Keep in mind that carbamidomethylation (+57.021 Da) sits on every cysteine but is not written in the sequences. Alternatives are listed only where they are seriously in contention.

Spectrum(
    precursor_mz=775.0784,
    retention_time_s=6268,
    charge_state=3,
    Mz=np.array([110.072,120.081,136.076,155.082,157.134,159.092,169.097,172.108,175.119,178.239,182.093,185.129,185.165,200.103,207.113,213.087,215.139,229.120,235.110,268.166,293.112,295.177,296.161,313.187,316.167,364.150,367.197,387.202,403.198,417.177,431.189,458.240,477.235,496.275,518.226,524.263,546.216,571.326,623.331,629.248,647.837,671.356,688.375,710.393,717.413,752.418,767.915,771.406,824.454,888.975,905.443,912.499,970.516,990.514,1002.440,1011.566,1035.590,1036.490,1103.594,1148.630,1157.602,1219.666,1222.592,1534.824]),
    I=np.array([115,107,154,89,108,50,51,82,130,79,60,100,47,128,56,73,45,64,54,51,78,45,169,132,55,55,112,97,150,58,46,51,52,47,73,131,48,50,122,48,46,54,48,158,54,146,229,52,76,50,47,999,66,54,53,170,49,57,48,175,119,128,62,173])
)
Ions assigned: 110.072 is immonium H, 120.081 is immonium F, 136.076 is immonium Y, 157.134 is internal AL-CO, 169.097 is internal PA, 172.108 is a2, 175.119 is y1, 182.093 is b2-H2O, 185.129 is internal AL, 200.103 is b2, 207.113 is internal AY-CO, 213.087 is internal PD, 235.110 is internal AY, 293.112 is internal YE, 295.177 is b3-H2O, 296.161 is b3-NH3, 313.187 is b3, 316.167 is internal PAF, 364.150 is internal AYE, 367.197 is b4-NH3, 387.202 is y3, 458.240 is y4, 477.235 is internal LAYE, 524.263 is internal PAFAH, 571.326 is y5, 623.331 is internal PAFAHV, 647.837 is b12-H2O++, 767.915 is y14++, 771.406 is b7-H2O, 824.454 is y15++, 888.975 is y16++, 912.499 is y8, 970.516 is y17++, 1011.566 is y9, 1148.630 is y10, 1157.602 is b11-H2O, 1219.666 is y11, 1534.824 is y14
What it could be:
1. QALAYELPAFAHVPMILAPDR (near certain, 99%)
Monoisotopic mass: 2322.2195 Da
Precursor error: -2.6 ppm
Cleavages seen: 14 of 20
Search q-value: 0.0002
Precursor neutral mass: 2322.213 Da
Peptide ends: one end was not made by the enzyme

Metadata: The origin of the sample is Moorella thermoacetica ATCC 39073. Recorded for this sample: strain: ATCC 39073. Enzymatic digestion was performed using trypsin. Mass spectrometer: Orbitrap Fusion Lumos. Fragmentation method: HCD.